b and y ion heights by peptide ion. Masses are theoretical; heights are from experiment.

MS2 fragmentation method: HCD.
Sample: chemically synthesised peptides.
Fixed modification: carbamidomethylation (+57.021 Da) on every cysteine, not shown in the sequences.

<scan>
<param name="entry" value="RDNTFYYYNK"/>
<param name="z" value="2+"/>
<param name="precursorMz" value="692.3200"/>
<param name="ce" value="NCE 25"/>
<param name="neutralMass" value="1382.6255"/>
<MZ>147.113 261.156 272.135 317.651 386.178 399.182 424.219 480.714 487.226 562.246 587.282 619.267 634.294 750.346 797.358 897.414 960.421 998.462 1112.505 1123.484 1227.532 1237.527</MZ>
<rel>344 726 82 14 17 91 405 94 52 15 207 27 256 84 744 27 999 20 54 841 31 418</rel>
<ann>"y1" "y2" "b2" "b5++" "b3" "b6++" "y3" "b7++" "b4" "b8++" "y4" "b9++" "b5" "y5" "b6" "y6" "b7" "y7" "y8" "b8" "y9" "b9"</ann>
</scan>

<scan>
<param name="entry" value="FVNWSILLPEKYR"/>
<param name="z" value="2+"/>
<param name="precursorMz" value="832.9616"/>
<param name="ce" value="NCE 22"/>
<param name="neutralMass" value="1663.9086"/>
<MZ>361.187 547.266 652.872 692.373 709.893 747.382 805.457 918.541 973.551 1031.625 1118.657 1304.736</MZ>
<rel>190 226 211 999 851 174 564 611 324 303 318 128</rel>
<ann>"b3" "b4" "y10++" "y5" "y11++" "b6" "y6" "y7" "b8" "y8" "y9" "y10"</ann>
</scan>

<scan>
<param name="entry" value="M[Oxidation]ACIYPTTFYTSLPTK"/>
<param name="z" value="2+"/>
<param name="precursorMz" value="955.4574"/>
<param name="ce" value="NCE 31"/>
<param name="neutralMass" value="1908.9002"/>
<MZ>147.113 219.080 248.160 345.213 379.110 458.297 492.194 545.329 628.332 646.377 655.258 709.864 809.440 956.509 1057.556 1158.604 1255.657 1418.720 1531.804 1691.835</MZ>
<rel>50 270 19 250 759 39 212 85 16 99 72 29 95 45 47 38 999 481 106 36</rel>
<ann>"y1" "b2" "y2" "y3" "b3" "y4" "b4" "y5" "y11++" "y6" "b5" "y12++" "y7" "y8" "y9" "y10" "y11" "y12" "y13" "y14"</ann>
</scan>

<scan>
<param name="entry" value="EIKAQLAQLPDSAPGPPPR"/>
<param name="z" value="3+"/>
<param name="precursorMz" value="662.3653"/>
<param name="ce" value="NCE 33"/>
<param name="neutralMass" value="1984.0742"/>
<MZ>175.119 233.642 243.134 272.172 310.679 369.224 377.727 441.756 442.266 466.277 495.754 523.299 570.325 620.352 683.409 691.389 754.446 778.421 882.504 893.448 990.500 995.588 1103.584</MZ>
<rel>57 115 13 21 221 83 14 14 12 144 187 146 49 999 54 73 91 273 169 143 977 77 60</rel>
<ann>"y1" "y4++" "b2" "y2" "y6++" "y3" "b7++" "b8++" "b4" "y4" "y10++" "y5" "b5" "y6" "b6" "y7" "b7" "y8" "b8" "y9" "y10" "b9" "y11"</ann>
</scan>

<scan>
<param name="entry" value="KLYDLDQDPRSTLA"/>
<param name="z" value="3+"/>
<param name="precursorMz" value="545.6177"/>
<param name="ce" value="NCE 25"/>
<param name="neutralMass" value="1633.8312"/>
<MZ>203.139 242.186 322.690 374.697 380.203 405.250 438.727 444.233 496.240 520.277 547.320 622.817 633.361 644.373 666.333 697.333 716.857 748.388 759.400 773.399 876.446 887.458 991.473</MZ>
<rel>78 36 77 44 12 55 33 27 48 101 7 11 121 380 33 7 921 173 216 999 31 32 306</rel>
<ann>"y2" "b2" "y6++" "b6++" "y7++" "b3" "b7++" "y8++" "b8++" "b4" "y5" "b10++" "b5" "y6" "b11++" "y12++" "b12++" "b6" "y7" "b13++" "b7" "y8" "b8"</ann>
</scan>

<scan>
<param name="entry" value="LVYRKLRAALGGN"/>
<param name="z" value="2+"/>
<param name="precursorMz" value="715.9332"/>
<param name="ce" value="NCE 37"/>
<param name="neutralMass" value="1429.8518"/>
<MZ>133.061 190.082 213.160 247.104 360.188 465.306 528.325 532.324 536.343 621.396 649.906 771.447 773.503 899.542 1055.643</MZ>
<rel>999 304 724 255 167 370 217 272 139 133 406 416 118 660 145</rel>
<ann>"y1" "y2" "b2" "y3" "y4" "b7++" "y10++" "b4" "b9++" "b11++" "b12++" "y8" "b6" "y9" "y10"</ann>
</scan>

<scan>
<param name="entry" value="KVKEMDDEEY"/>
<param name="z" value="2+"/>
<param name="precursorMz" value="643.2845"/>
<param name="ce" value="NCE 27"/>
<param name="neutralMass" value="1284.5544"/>
<MZ>182.081 228.171 311.124 356.266 366.191 423.705 440.166 485.308 488.226 552.747 555.193 616.349 670.220 731.376 846.403 930.303 975.445 1058.398 1104.488 1157.467</MZ>
<rel>640 91 109 73 10 187 30 64 211 999 11 95 12 170 215 16 530 131 552 77</rel>
<ann>"y1" "b2" "y2" "b3" "b6++" "b7++" "y3" "b4" "b8++" "b9++" "y4" "b5" "y5" "b6" "b7" "y7" "b8" "y8" "b9" "y9"</ann>
</scan>

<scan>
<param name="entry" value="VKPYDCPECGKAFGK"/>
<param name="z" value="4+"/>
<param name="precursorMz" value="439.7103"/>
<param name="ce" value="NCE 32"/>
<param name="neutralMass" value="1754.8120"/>
<MZ>147.113 204.134 228.171 302.160 331.832 351.203 384.197 422.240 430.702 448.718 497.245 510.223 550.335 552.922 577.260 603.314 607.356 634.774 716.305 764.832 767.387 896.429 993.482</MZ>
<rel>376 351 172 101 277 164 170 280 42 100 999 129 48 127 193 172 268 94 108 159 487 260 161</rel>
<ann>"y1" "y2" "b2" "b5++" "y9+++" "y3" "y7++" "y4" "b7++" "y8++" "y9++" "y13+++" "y5" "y14+++" "y10++" "b5" "y6" "y11++" "y12++" "y13++" "y7" "y8" "y9"</ann>
</scan>